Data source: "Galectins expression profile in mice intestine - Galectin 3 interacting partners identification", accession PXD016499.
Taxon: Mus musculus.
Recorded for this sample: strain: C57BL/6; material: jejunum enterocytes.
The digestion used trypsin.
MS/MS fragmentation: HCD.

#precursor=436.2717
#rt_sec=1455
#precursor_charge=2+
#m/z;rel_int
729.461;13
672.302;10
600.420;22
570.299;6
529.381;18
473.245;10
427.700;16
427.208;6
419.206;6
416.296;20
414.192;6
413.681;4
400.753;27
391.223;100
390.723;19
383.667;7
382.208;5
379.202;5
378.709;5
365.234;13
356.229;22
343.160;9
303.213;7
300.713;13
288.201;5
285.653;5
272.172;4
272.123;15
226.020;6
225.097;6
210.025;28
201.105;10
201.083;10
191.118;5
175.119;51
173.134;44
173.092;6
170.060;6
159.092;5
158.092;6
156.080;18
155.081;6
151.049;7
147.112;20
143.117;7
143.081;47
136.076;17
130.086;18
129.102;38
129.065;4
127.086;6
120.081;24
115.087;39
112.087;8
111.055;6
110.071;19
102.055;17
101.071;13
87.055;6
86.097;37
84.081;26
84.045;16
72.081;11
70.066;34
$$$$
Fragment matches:
175.119: y1
143.081: b2
115.087: a2
86.097: immonium L/I
400.753: y7²⁺
84.081: immonium K-NH3
356.229: y6-H2O²⁺
600.420: y5
416.296: y3
529.381: y4
102.055: immonium E
84.045: immonium E-H2O
272.123: b3
365.234: y6²⁺
300.713: y5²⁺
729.461: y6
343.160: b4
112.087: immonium R-NH3
303.213: y2
158.092: y1-NH3
Candidate peptides: {"AAEAILKR": "99%"}
Modified residues: none; Formula: C38H70N12O11; Monoisotopic mass: 870.5287 Da; Precursor error: +0.2 ppm; Matched intensity: 41%; Bonds covered: 7 of 7; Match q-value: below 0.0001; Measured neutral mass: 870.529 Da; Residues whose order the peaks leave open: none